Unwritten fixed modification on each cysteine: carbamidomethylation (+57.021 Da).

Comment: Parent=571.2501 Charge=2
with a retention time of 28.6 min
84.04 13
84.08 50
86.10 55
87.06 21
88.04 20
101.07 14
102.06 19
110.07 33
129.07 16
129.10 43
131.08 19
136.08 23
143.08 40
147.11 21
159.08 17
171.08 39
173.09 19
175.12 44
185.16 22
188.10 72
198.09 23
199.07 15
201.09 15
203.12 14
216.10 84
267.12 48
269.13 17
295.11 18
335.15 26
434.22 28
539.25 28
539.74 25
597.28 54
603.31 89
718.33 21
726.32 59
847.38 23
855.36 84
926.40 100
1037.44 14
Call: NTAEEYVCR, confident, 99%
Elemental formula: C46H72N14O18S
Calculated mass: 1140.4870 Da
Precursor error: -1.2 ppm
Explained intensity: 52%
Cleavages seen: 7 of 8
Organism: Homo sapiens
Peak labels: imm(E-H2O) at 84.04, a1 at 87.06, imm(E) at 102.06, imm(Y) at 136.08, internal TA at 173.09, y1 at 175.12, a2 at 188.10, b2-H2O at 198.09, b2-NH3 at 199.07, internal AE at 201.09, b2 at 216.10, b3-H2O at 269.13, y2 at 335.15, y3 at 434.22, y4 at 597.28, y5 at 726.32, y6 at 855.36, y7 at 926.40

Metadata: Species of origin: Homo sapiens. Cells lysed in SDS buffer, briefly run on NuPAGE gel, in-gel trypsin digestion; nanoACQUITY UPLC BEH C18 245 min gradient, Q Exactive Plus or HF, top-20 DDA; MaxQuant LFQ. Dissociation method: HCD.